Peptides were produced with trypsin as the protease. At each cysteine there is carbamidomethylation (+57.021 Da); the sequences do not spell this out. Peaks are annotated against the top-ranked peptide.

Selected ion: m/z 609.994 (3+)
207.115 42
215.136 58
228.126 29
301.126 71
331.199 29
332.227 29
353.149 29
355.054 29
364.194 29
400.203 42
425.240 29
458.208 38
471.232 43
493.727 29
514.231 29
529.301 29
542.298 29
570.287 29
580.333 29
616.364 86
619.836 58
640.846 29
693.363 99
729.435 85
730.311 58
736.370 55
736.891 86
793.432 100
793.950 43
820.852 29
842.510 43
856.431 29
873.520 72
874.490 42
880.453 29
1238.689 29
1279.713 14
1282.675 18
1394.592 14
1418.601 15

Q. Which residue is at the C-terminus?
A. The residue is lysine (K).

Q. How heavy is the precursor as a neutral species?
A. The calculation (m/z − 1.00728) × 3 returns 1826.960 Da.

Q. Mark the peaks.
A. y5 = 616.364; y6 = 729.435; b2 = 301.126; b6 = 730.311; y7 = 842.510; b3 = 400.203; b8²⁺ = 493.727; a5 = 542.298; b5 = 570.287

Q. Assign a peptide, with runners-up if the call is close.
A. YHVVACQQLLLENLK, probability 0.99

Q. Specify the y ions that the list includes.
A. y5, y6 and y7.

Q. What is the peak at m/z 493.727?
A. m/z 493.727: b8²⁺, the first 8 residues (YHVVACQQ), charge 2+.